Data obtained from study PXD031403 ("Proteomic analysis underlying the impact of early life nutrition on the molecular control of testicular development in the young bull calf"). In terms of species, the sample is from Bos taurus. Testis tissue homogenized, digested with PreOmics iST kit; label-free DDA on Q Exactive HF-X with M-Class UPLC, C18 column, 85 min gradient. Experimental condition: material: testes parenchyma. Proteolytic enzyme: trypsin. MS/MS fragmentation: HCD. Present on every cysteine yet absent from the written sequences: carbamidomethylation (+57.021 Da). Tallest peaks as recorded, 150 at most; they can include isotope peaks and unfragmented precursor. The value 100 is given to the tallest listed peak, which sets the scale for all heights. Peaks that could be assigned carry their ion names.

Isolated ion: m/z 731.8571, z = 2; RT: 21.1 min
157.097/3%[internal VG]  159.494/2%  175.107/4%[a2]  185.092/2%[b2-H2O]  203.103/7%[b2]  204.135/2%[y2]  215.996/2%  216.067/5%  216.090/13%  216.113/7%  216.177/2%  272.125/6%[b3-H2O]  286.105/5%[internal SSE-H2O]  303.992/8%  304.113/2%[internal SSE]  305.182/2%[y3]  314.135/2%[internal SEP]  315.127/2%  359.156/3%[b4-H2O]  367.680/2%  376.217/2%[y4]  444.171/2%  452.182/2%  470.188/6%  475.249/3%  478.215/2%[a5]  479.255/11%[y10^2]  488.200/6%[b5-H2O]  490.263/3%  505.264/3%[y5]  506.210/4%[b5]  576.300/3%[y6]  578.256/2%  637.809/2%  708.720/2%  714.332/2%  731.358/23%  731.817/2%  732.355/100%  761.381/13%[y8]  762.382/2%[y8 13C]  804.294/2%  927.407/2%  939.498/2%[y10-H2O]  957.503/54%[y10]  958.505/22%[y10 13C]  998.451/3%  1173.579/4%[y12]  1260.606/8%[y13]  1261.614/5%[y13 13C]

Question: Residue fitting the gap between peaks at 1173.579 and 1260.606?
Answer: Between the peaks lies a gap of 87.027, matching serine (S), for which the residue mass is 87.032.

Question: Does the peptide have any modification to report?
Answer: No modification to report.

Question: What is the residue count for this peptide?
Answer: 15 residues.

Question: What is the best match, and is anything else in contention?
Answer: TTSSEPVGQAEATGK
How sure: 0.99

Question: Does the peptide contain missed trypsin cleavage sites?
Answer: No missed sites.

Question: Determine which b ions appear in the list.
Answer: b2 and b5.

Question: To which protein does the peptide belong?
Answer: Pre-mRNA-splicing regulator WTAP (WTAP, F1MN80), residues 254 to 268.